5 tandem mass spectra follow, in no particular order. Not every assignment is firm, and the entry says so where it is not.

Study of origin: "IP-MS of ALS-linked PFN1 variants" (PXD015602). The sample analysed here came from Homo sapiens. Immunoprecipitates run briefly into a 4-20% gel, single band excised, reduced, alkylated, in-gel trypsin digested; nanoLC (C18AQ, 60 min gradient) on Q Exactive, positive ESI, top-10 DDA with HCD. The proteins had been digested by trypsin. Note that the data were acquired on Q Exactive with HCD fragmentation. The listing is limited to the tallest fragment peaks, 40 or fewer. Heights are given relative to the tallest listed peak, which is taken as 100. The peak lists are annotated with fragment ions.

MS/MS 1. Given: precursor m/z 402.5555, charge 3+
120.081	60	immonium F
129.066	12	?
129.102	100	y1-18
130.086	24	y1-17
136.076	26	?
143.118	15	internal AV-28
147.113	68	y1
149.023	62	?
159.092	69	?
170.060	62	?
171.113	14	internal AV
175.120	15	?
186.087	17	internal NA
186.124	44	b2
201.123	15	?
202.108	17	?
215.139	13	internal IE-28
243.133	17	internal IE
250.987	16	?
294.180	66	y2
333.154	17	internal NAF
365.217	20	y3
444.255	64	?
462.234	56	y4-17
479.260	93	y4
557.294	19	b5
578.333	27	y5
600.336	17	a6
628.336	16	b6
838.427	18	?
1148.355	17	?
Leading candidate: GKIEEAVNAFK
Reliability: firm
Mods: none
Chemical formula: C54H88N14O17
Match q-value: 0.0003
Order taken from the database: G1-K2, I3-E5

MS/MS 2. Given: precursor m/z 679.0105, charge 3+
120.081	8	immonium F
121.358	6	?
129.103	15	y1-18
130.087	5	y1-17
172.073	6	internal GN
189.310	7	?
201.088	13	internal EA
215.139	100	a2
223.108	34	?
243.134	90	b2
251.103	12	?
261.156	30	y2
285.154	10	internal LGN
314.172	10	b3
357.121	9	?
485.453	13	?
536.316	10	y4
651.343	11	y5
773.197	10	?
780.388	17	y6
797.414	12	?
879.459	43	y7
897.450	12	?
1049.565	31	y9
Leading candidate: LEAELGNMQGLVEDFKNK
Reliability: good
Mods: none
Chemical formula: C88H143N23O30S
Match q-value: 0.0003
Order taken from the database: L1-E2, E4-Q9, G10-L11, F15-K16, N17-K18

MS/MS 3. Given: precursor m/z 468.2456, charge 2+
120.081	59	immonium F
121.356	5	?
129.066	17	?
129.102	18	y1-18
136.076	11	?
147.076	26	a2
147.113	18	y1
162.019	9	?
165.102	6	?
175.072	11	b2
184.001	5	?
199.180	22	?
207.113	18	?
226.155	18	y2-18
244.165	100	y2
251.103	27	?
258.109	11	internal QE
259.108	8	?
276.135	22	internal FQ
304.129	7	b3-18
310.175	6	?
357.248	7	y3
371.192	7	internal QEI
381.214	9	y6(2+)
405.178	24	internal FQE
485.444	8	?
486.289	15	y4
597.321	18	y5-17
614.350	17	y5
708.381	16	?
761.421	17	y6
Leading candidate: SSFQEIPK
Reliability: firm
Mods: none
Chemical formula: C42H66N10O14
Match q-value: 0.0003
Order taken from the database: none

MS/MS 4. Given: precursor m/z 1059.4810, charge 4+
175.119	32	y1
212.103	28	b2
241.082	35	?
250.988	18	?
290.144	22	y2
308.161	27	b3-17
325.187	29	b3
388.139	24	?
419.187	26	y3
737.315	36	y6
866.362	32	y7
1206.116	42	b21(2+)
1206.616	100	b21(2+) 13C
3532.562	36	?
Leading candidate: NPLPNIDHELQELLIDRGEDVPSEEEEEEENGFEDR
Reliability: tentative

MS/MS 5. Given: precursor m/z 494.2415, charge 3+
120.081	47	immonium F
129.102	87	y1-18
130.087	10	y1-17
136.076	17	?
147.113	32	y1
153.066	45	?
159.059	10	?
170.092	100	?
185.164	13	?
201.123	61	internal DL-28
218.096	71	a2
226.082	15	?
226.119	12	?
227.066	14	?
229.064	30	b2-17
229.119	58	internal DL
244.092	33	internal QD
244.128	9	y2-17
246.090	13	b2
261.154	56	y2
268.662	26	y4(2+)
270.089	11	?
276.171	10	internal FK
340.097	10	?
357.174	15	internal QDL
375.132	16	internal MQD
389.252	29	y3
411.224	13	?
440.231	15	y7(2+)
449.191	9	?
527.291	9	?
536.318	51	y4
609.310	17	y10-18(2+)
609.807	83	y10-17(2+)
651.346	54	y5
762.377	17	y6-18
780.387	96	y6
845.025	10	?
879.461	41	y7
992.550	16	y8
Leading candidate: NMQDLVEDFKNK
Reliability: firm
Mods: none
Chemical formula: C63H101N17O22S
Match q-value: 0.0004
Order taken from the database: N1-M2, Q3-D4